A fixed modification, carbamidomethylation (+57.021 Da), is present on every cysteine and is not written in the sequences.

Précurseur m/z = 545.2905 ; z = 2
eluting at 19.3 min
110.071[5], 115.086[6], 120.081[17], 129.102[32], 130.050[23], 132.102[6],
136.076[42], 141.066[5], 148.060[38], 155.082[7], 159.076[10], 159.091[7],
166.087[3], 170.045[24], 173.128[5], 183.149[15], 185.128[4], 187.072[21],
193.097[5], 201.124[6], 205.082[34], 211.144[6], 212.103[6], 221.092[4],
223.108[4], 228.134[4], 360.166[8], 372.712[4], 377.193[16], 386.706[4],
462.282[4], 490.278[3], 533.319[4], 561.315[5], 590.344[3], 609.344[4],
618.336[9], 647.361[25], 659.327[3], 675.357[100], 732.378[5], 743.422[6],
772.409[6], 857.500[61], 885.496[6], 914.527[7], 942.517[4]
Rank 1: GYRIAGGPLGE - 0.90
Elemental formula: C48H76N14O15
Error: +4.6 ppm
Backbone bonds with an ion: 9 of 10
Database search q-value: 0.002
Observed mass: 1088.566 Da
Order not fixed by the main ion series: G1-Y2
Peak annotations:
* 675.357 = b7
* 857.500 = a9
* 136.076 = immonium Y
* 148.060 = y1
* 205.082 = y2
* 647.361 = a7
* 130.050 = y1-18
* 187.072 = y2-18
* 377.193 = b3
* 183.149 = internal PL-28
* 618.336 = b6
* 360.166 = b3-17
* 155.082 = internal GP
* 914.527 = a10
* 885.496 = b9
* 772.409 = b8
* 211.144 = internal PL
* 212.103 = internal GGP
* 561.315 = b5
* 193.097 = a2
* 533.319 = a5
* 221.092 = b2
* 942.517 = b10
* 462.282 = a4
* 386.706 = b8^2
* 185.128 = internal IA
* 590.344 = a6
* 490.278 = b4

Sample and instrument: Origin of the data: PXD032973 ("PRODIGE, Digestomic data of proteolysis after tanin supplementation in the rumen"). The sample was sourced from Medicago x varia. No protease step here; the peptides were measured undigested.